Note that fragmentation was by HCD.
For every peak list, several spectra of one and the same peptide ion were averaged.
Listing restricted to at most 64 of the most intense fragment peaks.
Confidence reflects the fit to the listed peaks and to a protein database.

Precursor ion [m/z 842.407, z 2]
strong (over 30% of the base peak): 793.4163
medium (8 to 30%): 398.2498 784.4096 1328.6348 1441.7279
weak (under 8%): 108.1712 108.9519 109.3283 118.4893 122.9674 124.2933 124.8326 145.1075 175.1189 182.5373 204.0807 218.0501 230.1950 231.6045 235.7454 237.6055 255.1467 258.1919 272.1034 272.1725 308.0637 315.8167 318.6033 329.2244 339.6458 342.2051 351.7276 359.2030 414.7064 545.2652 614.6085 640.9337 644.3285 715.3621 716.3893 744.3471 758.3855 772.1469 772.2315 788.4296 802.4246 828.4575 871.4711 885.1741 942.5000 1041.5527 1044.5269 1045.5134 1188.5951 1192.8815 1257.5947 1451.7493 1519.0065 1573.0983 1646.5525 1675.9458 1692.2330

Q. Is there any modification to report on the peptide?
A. The answer is yes: an iTRAQ 4-plex tag on the N-terminus and phosphorylation on S3.

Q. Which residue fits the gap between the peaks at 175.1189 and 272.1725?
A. Between the peaks lies a gap of 97.0536, matching proline (P), for which the residue mass is 97.0528.

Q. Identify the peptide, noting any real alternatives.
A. (itraq4)-LAS(ph)GSSELAVGESPR
Confidence: 95%
Runners-up: -

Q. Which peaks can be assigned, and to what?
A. whole tag at 145.1075, y1 at 175.1189, a1 at 230.1950, y2-NH3 at 255.1467, b1 at 258.1919, y2 at 272.1725, b2 at 329.2244, y3 at 359.2030, b3-H3PO4 at 398.2498, y5 at 545.2652, y6 at 644.3285, y7 at 715.3621, b7-H3PO4 at 758.3855, precursor-H3PO4++ at 793.4163, y8 at 828.4575, b8-H3PO4 at 871.4711, b9-H3PO4 at 942.5000, b10-H3PO4 at 1041.5527, y10 at 1044.5269, y10 isotope at 1045.5134, y12 at 1188.5951, y13-H3PO4 at 1257.5947, y14-H3PO4 at 1328.6348

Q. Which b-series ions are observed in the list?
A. b1 and b2.

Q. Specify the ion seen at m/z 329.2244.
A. The annotation at m/z 329.2244 is b2, which stands for the first 2 residues (LA), charge 1+.